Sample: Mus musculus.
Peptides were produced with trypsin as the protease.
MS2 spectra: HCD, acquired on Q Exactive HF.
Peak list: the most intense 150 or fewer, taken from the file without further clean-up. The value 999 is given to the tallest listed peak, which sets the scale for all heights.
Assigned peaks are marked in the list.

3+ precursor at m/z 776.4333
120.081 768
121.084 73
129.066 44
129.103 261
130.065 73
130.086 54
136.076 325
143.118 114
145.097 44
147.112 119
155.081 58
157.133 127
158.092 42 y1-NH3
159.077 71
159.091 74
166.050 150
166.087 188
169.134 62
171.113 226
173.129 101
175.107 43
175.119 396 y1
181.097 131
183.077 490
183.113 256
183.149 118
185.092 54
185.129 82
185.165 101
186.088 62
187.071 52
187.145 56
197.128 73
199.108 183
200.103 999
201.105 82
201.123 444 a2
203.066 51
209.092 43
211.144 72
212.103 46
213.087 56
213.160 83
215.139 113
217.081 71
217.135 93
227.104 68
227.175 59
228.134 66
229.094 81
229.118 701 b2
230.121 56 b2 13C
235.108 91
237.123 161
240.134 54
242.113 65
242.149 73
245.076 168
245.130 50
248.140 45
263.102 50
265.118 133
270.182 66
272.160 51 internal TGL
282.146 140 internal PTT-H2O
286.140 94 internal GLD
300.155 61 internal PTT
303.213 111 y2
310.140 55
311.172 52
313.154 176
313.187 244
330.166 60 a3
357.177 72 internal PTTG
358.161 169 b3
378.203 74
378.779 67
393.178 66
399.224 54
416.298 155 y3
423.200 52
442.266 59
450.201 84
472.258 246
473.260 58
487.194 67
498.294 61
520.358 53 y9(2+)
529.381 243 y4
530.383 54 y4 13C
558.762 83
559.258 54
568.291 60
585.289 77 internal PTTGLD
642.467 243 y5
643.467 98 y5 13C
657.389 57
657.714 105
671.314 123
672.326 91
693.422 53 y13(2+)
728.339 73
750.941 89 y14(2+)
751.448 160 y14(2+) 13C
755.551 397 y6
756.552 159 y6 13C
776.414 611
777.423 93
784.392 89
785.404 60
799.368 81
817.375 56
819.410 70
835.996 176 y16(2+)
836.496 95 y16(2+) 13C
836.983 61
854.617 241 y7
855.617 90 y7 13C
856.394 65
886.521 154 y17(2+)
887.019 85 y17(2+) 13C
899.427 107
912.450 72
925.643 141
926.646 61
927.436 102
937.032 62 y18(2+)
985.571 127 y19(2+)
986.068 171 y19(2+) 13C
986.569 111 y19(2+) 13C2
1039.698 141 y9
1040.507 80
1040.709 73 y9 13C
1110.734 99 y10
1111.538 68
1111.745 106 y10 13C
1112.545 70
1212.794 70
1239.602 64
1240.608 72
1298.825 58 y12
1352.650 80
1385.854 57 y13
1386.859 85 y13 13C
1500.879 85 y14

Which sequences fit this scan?
LDEPTTGLDSSTANAVLLLLKR 99%